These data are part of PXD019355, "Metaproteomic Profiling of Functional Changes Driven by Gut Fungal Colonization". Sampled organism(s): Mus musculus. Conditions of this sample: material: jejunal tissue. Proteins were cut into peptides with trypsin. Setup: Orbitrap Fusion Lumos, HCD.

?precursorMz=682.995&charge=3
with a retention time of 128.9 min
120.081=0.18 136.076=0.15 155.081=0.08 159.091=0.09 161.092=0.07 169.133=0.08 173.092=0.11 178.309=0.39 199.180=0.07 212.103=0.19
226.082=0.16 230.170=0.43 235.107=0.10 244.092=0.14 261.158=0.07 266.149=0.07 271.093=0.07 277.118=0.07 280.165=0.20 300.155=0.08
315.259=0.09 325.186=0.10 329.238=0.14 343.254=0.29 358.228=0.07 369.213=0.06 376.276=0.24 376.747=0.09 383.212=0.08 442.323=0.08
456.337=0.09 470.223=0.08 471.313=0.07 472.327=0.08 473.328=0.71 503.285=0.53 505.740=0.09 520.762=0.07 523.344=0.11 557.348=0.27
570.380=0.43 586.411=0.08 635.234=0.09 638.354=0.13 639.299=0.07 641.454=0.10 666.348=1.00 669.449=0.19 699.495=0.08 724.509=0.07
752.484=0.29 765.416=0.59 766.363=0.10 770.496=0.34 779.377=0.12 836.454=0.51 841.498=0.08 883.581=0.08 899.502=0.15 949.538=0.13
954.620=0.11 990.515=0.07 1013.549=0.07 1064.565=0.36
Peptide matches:
1) (tmt)-LC(cam)YVALDFENEMATAA (0.99)
Calculated monoisotopic mass: 2045.9641 Da; Bond coverage: 8 of 15; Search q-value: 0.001; Precursor neutral mass: 2045.963 Da; Termini: one end was not made by the enzyme
Peak labels: 120.081 -> imm(F), 136.076 -> imm(Y), 161.092 -> y2, 230.170 -> intact tag, 300.155 -> internal ALD, 315.259 -> a1, 343.254 -> b1, 503.285 -> b2, 638.354 -> a3, 666.348 -> b3, 765.416 -> b4, 836.454 -> b5, 949.538 -> b6, 1064.565 -> b7